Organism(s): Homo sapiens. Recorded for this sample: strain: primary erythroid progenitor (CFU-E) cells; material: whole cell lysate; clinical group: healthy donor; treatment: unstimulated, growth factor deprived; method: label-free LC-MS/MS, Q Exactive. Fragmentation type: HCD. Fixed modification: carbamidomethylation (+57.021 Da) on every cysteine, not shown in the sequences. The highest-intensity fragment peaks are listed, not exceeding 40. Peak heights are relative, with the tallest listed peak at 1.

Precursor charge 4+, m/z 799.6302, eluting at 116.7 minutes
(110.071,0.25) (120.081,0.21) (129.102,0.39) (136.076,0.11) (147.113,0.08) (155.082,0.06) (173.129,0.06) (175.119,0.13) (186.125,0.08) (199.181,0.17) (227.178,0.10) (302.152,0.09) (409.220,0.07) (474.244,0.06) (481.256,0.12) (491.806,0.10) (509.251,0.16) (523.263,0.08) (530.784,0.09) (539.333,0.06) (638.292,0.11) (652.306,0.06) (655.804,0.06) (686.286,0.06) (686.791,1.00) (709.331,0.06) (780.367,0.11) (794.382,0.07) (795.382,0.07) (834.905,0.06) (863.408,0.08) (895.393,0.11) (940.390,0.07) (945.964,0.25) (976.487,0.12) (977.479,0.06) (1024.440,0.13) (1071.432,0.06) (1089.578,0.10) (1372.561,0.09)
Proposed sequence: [Carbamyl]-EKGFGYKGSCFHRIIPGFMCQGGDFTR (prob. 60%)
Measured neutral mass: 3194.492 Da
Explained peaks:
(110.071,0.25)[imm H] (120.081,0.21)[imm F] (129.102,0.39)[?] (136.076,0.11)[imm Y] (147.113,0.08)[?] (155.082,0.06)[internal PG] (173.129,0.06)[?] (175.119,0.13)[y1] (186.125,0.08)[internal KG] (199.181,0.17)[?] (227.178,0.10)[?] (302.152,0.09)[internal PGF] (409.220,0.07)[?] (474.244,0.06)[?] (481.256,0.12)[?] (491.806,0.10)[?] (509.251,0.16)[?] (523.263,0.08)[?] (530.784,0.09)[?] (539.333,0.06)[?] (638.292,0.11)[?] (652.306,0.06)[y6] (655.804,0.06)[?] (686.286,0.06)[?] (686.791,1.00)[y12++] (709.331,0.06)[?] (780.367,0.11)[y7] (794.382,0.07)[?] (795.382,0.07)[?] (834.905,0.06)[?] (863.408,0.08)[?] (895.393,0.11)[?] (940.390,0.07)[y8] (945.964,0.25)[?] (976.487,0.12)[?] (977.479,0.06)[?] (1024.440,0.13)[?] (1071.432,0.06)[y9] (1089.578,0.10)[?] (1372.561,0.09)[y12]